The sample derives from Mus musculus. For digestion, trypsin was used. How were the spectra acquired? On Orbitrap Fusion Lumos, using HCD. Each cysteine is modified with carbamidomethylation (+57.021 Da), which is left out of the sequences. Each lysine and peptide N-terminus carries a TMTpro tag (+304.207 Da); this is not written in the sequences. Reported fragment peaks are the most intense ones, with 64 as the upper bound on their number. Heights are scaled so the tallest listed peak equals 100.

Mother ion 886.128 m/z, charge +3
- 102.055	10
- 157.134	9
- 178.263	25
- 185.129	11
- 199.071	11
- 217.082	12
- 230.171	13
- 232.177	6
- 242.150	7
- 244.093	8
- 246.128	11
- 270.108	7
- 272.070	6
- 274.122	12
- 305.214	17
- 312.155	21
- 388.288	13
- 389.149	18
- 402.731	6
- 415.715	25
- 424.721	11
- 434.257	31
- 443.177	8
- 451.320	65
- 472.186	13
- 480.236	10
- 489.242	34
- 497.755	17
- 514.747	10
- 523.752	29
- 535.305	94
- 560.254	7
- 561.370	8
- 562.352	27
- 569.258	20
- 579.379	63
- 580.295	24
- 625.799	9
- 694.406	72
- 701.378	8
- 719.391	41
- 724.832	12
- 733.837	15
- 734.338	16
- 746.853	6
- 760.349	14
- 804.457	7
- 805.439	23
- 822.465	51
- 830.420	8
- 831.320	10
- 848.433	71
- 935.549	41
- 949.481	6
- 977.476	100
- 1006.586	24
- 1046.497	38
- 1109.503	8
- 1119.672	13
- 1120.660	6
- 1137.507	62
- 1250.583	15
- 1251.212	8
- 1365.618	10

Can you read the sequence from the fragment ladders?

Charge 3+ and m/z 886.128 put the neutral mass of the precursor at 2655.362 Da.

With water plus a proton (19.018) as the starting point, the y ladder from the C-terminus reads:
y1 451.320: +432.302 = K(+304.21)
y2 579.379: +128.059 = Q
y3 694.406: +115.027 = D
y4 822.465: +128.059 = Q
y5 935.549: +113.084 = L/I
y6 1006.586: +71.037 = A
y7 1119.672: +113.086 = L/I
Step from the last y ion to MH+: 1536.70 = residues left unassigned

The b ladder begins at 1.007 (a proton) and is read from the N-terminus:
b1 434.257: +433.250 = E with the terminal +304.21
b2 535.305: +101.048 = T
b4 719.391: +184.086 = a gap that fits P + S (order open)
b5 848.433: +129.042 = E
b6 977.476: +129.043 = E
b7 1137.507: +160.031 = C(+57.02)
b8 1250.583: +113.076 = L/I
b9 1365.618: +115.035 = D

b 1365.618 plus y 1119.672 differs from the neutral mass plus two protons by 172.09 = a gap that fits A + T (order open)

Sequence with mass gaps: ET[gap 184.086]EECLD[gap 172.09]LALQDQK. Each L may be isoleucine.

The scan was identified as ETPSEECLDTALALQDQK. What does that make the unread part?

184.086 = PS (calculated 184.085)
172.09 = TA (calculated 172.085)
Calculated mass 2655.356 Da; observed 2655.362 Da.

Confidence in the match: confident, 99%
Labelled peaks: 977.476 b6, 535.305 b2, 694.406 y3, 848.433 b5, 451.320 y1, 579.379 y2, 1137.507 b7, 822.465 y4, 935.549 y5, 719.391 b4, 434.257 b1, 562.352 y2-NH3, 1006.586 y6, 805.439 y4-NH3, 389.149 int CLD, 305.214 intact tag, 1250.583 b8, 1119.672 y7, 274.122 int CL, 217.082 int SE, 185.129 int AL, 199.071 int SE-H2O, 246.128 int CL-CO, 1365.618 b9, 102.055 imm E, 157.134 int AL-CO, 244.093 int QD, 701.378 b4-H2O, 561.370 y2-H2O, 443.177 int PSEE, 830.420 b5-H2O, 242.150 int LQ, 804.457 y4-H2O, 949.481 a6, 402.731 y4-H2O^2+